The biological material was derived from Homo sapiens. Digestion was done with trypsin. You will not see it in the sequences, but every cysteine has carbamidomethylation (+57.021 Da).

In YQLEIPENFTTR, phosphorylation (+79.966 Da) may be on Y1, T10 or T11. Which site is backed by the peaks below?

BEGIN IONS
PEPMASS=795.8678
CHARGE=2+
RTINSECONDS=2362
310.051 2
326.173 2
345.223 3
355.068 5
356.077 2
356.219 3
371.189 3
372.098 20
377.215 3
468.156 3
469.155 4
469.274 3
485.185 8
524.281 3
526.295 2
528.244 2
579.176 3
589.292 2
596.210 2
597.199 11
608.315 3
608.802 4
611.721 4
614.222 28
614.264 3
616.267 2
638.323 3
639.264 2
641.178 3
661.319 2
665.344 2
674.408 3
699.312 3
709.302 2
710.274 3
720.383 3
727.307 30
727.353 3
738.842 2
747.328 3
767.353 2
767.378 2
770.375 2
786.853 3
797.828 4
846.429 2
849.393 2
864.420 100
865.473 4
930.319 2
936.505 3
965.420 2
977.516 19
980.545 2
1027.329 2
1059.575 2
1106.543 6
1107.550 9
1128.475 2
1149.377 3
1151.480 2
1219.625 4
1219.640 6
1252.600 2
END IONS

When tested against b4 at 614.222, b5 at 727.307 and y7 at 864.420, the placement at Y1 holds and the placement at T10 does not. Checked against b4 at 614.222, b5 at 727.307 and y7 at 864.420: Y1 fits, no fit for T11. The modification lies on Y1, hence Y(ph)QLEIPENFTTR.

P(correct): 99%
Assignments: 864.420 y7; 727.307 b5; 614.222 b4; 372.098 b2; 977.516 y8; 597.199 b4-NH3; 485.185 b3; 1106.543 y9; 355.068 b2-NH3; 1219.625 y10; 356.219 internal LEI; 371.189 internal QLE; 468.156 b3-NH3; 638.323 y5; 524.281 y4; 699.312 a5; 710.274 b5-NH3; 786.853 precursor-H2O++; 377.215 y3; 767.378 y6; 709.302 b5-H2O; 596.210 b4-H2O; 665.344 y11-H2O++